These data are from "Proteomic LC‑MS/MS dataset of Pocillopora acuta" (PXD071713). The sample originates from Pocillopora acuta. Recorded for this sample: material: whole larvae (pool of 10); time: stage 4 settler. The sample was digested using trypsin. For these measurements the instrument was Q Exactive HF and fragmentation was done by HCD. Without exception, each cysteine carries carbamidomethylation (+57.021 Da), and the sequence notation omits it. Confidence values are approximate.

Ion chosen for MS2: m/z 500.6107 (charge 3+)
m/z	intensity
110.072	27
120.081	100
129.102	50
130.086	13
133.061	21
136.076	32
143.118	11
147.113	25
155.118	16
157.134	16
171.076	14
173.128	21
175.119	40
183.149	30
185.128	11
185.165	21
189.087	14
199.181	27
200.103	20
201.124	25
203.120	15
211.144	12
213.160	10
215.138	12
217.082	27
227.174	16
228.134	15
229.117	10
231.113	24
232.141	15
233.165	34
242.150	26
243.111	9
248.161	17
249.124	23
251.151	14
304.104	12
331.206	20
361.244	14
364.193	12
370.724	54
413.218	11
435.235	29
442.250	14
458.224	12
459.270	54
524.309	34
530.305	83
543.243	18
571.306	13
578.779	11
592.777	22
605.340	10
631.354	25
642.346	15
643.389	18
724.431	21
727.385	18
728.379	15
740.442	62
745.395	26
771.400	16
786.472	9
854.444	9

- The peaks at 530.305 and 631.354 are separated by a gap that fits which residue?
  The residue mass of threonine (T) is 101.048, which matches the gap of 101.049.

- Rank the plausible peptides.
  TDLQLALNTAQVGR
Probability correct: 0.99

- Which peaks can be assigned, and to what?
  y1	175.119
a2	189.087
b2	217.082
y2	232.141
y3	331.206
y7-H2O++	364.193
b4	458.224
y4	459.270
y5	530.305
b5	571.306
y6	631.354
b6	642.346
y7-H2O	727.385
y7	745.395